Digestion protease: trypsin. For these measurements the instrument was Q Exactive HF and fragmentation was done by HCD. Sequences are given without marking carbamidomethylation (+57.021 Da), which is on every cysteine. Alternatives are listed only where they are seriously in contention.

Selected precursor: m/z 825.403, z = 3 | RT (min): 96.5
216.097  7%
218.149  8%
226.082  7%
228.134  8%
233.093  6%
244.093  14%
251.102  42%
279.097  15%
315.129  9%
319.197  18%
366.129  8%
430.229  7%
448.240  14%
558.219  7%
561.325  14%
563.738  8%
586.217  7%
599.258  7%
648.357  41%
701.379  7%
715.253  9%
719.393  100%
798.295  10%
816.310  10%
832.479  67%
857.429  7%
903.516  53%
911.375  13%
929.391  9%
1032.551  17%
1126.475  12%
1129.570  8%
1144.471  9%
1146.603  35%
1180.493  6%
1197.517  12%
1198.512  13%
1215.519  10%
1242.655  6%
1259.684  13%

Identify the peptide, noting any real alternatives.
  N(deam)YSGYETLNTALNEAIASLETAK - confident

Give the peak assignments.
internal NT	216.10
y2	218.15
internal NE-H2O	226.08
internal LN	228.13
internal NE	244.09
a2	251.10
b2	279.10
internal NEA	315.13
y3	319.20
b3	366.13
y4-H2O	430.23
y4	448.24
a5	558.22
y5	561.33
b5	586.22
y6	648.36
y7-H2O	701.38
b6	715.25
y7	719.39
b7-H2O	798.30
b7	816.31
y8	832.48
y9	903.52
b8-H2O	911.38
b8	929.39
y10	1032.55
b10-H2O	1126.48
y11-NH3	1129.57
b10	1144.47
y11	1146.60
b11-H2O	1197.52
b11-H2O 13C	1198.51
b11	1215.52
y12-NH3	1242.66
y12	1259.68

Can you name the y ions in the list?
y2, y3, y4, y5, y6, y7, y8, y9, y10, y11 and y12.

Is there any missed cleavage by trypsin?
Zero.

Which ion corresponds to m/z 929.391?
m/z 929.391 is b8: the first 8 residues (NYSGYETL), charge 1+.

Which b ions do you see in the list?
b2, b3, b5, b6, b7, b8, b10 and b11.